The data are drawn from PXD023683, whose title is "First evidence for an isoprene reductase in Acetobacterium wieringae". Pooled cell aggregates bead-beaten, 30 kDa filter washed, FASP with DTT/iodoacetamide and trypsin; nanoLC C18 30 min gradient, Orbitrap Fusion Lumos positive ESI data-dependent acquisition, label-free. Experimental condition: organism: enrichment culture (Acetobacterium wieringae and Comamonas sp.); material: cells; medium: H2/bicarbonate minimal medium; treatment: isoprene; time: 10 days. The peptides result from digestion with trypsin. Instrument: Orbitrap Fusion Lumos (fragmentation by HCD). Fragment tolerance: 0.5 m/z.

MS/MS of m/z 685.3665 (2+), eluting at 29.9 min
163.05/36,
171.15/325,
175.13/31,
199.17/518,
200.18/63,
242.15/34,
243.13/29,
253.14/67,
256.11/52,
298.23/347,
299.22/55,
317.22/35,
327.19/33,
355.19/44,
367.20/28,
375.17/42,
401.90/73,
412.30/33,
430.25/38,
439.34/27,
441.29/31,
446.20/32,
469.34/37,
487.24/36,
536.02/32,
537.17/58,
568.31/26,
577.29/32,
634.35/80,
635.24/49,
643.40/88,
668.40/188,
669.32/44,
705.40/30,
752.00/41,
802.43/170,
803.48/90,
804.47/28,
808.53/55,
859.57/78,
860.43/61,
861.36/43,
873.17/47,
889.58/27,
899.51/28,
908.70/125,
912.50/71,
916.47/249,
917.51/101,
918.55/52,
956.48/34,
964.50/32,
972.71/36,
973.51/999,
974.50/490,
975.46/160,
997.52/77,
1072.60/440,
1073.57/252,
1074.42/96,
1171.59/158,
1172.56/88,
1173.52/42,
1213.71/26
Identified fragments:
175.13: y1
317.22: y3
446.20: y4
577.29: y5
634.35: y6
705.40: y7
802.43: y8
401.90: y8 2+
859.57: y9
430.25: y9 2+
916.47: y10
973.51: y11
487.24: y11 2+
1072.60: y12
1171.59: y13
199.17: b2
298.23: b3
568.31: b7
899.51: y10-NH3
956.48: y11-NH3
171.15: a2
803.48: y8 iso1
917.51: y10 iso1
974.50: y11 iso1
1073.57: y12 iso1
1172.56: y13 iso1
Candidate peptides:
#1 VVVVGGGPAGMEAAR (secure, 99%)
Molecular formula: C58H100N18O18S; Monoisotopic mass: 1368.7184 Da; Precursor error: +0.1 ppm; Intensity explained: 70%; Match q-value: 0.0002; Observed mass: 1368.718 Da; Order not shown by the fragments: none